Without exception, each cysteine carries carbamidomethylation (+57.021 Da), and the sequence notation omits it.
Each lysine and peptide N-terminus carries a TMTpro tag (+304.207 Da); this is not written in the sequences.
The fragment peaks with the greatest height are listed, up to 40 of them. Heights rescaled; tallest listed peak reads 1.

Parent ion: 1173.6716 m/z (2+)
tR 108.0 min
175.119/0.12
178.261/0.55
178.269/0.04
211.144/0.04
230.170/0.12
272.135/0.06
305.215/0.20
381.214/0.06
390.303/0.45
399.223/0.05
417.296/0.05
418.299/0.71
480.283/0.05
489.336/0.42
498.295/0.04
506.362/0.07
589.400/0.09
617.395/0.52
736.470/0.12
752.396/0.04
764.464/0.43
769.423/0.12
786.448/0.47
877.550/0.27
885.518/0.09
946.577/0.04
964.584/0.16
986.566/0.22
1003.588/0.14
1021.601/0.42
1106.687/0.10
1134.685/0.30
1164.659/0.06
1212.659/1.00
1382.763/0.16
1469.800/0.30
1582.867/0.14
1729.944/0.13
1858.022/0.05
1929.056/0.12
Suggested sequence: IAQFLSGIPETVPLSTVNR
Confidence: 99%
Competing matches: none in contention
Modified residues: only the fixed ones; Chemical formula: C100[13C]7H177N25[15N]2O31; Monoisotopic mass: 2345.3279 Da; Error: +0.3 ppm; Explained intensity: 88%; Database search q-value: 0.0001; Precursor neutral mass: 2345.329 Da; Residues the ladder does not order: P9-E10, P13-N18
Fragment assignments: y1 at 175.119; IP internal at 211.144; y2-NH3 at 272.135; intact tag at 305.215; a1 at 390.303; PLST internal at 399.223; b1 at 418.299; b2 at 489.336; PLSTV internal at 498.295; a3 at 589.400; b3 at 617.395; a4 at 736.470; b4 at 764.464; y7-NH3 at 769.423; y7 at 786.448; b5 at 877.550; y8 at 885.518; b6-H2O at 946.577; b6 at 964.584; y9 at 986.566; b7-H2O at 1003.588; b7 at 1021.601; a8 at 1106.687; b8 at 1134.685; precursor-H2O++ at 1164.659; y11 at 1212.659; y13 at 1382.763; y14 at 1469.800; y15 at 1582.867; y16 at 1729.944; y17 at 1858.022; y18 at 1929.056

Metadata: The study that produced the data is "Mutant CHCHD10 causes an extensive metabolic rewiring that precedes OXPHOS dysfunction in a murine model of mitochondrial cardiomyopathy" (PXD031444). The sample was prepared from Mus musculus. Sample details: material: heart. Protease used: trypsin. Acquisition: HCD on Orbitrap Fusion Lumos.